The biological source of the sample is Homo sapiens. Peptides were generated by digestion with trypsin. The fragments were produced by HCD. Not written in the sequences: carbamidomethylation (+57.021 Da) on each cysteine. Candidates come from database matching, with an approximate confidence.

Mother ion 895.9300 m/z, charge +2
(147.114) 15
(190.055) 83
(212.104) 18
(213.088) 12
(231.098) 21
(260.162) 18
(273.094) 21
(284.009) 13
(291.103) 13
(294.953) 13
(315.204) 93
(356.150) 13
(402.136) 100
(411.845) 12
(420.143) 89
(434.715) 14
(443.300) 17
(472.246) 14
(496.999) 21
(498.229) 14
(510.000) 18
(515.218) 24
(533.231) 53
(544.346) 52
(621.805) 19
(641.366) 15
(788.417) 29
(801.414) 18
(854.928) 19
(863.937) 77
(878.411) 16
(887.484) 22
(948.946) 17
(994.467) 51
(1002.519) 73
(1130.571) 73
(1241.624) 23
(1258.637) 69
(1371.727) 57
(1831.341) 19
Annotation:
147.114	y1
315.204	y3
443.300	y4
544.346	y5
788.417	y7
887.484	y8
1002.519	y9
1130.571	y10
1258.637	y11
1371.727	y12
801.414	y14^2+
190.055	b1
291.103	b2
420.143	b3
533.231	b4
641.366	y6-H2O
1241.624	y11-NH3
273.094	b2-H2O
356.150	b3-CH4SO
402.136	b3-H2O
515.218	b4-H2O
863.937	precursor-CH4SO^2+
213.088	int. TE-H2O
231.098	int. TE
472.246	int. TELQ
Leading candidate: [Acetyl]-M[Oxidation]TELQQDVEDTKPAK
P(correct): 99%
Monoisotopic mass: 1789.8404 Da | Precursor neutral mass: 1789.845 Da | Residues the ladder does not order: E9-D10, P13-A14